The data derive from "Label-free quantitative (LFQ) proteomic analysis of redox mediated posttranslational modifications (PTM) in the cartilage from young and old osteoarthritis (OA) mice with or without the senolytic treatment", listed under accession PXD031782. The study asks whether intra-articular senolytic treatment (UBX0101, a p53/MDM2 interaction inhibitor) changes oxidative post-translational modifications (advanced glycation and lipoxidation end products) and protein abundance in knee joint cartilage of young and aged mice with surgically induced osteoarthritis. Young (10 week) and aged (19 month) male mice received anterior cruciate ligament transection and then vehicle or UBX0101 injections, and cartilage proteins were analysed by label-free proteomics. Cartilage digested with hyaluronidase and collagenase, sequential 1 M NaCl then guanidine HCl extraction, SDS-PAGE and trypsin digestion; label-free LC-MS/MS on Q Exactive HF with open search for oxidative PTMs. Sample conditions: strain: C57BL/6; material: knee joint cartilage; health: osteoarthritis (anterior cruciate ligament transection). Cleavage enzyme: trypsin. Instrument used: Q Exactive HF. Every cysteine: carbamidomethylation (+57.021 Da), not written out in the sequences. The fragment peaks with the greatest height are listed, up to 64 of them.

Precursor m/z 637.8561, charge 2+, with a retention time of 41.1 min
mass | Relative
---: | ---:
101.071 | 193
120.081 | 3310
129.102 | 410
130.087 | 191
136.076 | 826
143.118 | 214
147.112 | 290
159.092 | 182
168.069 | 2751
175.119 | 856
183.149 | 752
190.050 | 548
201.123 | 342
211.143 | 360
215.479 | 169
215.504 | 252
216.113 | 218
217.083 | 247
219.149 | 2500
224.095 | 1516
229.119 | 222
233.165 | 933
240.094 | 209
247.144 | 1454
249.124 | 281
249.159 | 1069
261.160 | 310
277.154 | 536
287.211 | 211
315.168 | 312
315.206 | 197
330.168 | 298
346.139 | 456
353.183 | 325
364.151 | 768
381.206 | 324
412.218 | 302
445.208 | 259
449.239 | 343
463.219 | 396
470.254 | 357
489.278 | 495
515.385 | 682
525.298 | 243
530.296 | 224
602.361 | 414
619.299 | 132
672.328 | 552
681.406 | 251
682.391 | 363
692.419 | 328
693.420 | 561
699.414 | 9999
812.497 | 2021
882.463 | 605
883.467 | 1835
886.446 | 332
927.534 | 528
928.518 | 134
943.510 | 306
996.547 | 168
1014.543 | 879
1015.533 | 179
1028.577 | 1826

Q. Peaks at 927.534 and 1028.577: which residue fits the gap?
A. The residue mass of threonine (T) is 101.048, which matches the gap of 101.043.

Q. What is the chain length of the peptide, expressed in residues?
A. Residues: 11.

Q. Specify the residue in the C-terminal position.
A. Arginine, symbol R.

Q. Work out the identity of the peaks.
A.
175.119 → y_1+ +R
489.278 → y_4+ +SNI
602.361 → y_5+ +I
699.414 → y_6+ +P
812.497 → y_7+ +I
927.534 → y_8+ +D
1028.577 → y_9+ +T
247.144 → b_2+ +VF
463.219 → b_4+ +TD
681.406 → y_6-H2O+
682.391 → y_6-NH3+
445.208 → b_4-H2O+
219.149 → a_2+
183.149 → int(IP-CO)
201.123 → int(IS)
211.143 → int(IP)
217.083 → int(TD)
229.119 → int(DI)
249.124 → int(FT)
315.168 → int(ISN)
330.168 → int(TDI)
346.139 → int(FTD-H2O)
364.151 → int(FTD)
412.218 → int(PISN)
120.081 → immonium F

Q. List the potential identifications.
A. VFTDIPISNIR
Chance of being right: 99%